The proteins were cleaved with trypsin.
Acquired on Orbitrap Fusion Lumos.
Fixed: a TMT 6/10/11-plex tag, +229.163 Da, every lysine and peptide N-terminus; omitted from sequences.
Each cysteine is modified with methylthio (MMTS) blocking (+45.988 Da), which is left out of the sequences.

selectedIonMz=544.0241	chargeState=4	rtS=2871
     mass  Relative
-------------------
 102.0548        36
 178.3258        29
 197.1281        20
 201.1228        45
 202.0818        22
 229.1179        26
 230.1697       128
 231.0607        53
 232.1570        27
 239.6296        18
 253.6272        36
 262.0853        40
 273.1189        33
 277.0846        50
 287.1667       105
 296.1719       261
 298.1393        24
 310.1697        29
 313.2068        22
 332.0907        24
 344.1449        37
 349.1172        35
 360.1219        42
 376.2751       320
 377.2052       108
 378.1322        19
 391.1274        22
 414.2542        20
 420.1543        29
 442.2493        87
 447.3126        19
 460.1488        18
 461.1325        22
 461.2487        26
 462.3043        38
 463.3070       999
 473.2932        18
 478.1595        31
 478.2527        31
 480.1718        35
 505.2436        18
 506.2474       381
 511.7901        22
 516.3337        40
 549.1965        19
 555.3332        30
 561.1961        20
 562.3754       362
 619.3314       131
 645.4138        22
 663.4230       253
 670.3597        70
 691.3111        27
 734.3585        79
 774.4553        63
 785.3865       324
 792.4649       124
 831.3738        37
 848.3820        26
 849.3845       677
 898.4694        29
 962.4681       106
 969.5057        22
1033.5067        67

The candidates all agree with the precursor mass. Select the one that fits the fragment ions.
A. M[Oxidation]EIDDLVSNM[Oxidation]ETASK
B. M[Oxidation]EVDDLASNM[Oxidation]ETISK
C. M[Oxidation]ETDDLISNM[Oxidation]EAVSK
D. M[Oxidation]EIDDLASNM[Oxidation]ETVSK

M[Oxidation]EIDDLASNM[Oxidation]ETVSK, candidate D. Matched b and y ion counts: 9 for A, 5 for B, 6 for C and 13 for D.

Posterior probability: 0.99
Annotated peaks:
m/z 376.2751: y1
m/z 463.3070: y2
m/z 232.1570: y2^2
m/z 562.3754: y3
m/z 663.4230: y4
m/z 792.4649: y5
m/z 377.2052: b1
m/z 506.2474: b2
m/z 619.3314: b3
m/z 734.3585: b4
m/z 849.3845: b5
m/z 962.4681: b6
m/z 1033.5067: b7
m/z 645.4138: y4-H2O
m/z 774.4553: y5-H2O
m/z 461.2487: y6-H2O^2
m/z 442.2493: b2-CH4SO
m/z 555.3332: b3-CH4SO
m/z 670.3597: b4-CH4SO
m/z 785.3865: b5-CH4SO
m/z 831.3738: b5-H2O
m/z 898.4694: b6-CH4SO
m/z 969.5057: b7-CH4SO
m/z 478.2527: a2
m/z 201.1228: internal TV
m/z 202.0818: internal SN
m/z 229.1179: internal ID
m/z 231.0607: internal DD
m/z 262.0853: internal NM[Oxidation]
m/z 273.1189: internal ASN
m/z 277.0846: internal M[Oxidation]E
m/z 344.1449: internal IDD
m/z 349.1172: internal SNM[Oxidation]
m/z 360.1219: internal M[Oxidation]ET-H2O
m/z 378.1322: internal M[Oxidation]ET
m/z 391.1274: internal NM[Oxidation]E
m/z 420.1543: internal ASNM[Oxidation]
m/z 478.1595: internal SNM[Oxidation]E
m/z 102.0548: imm(E)
m/z 230.1697: tag ion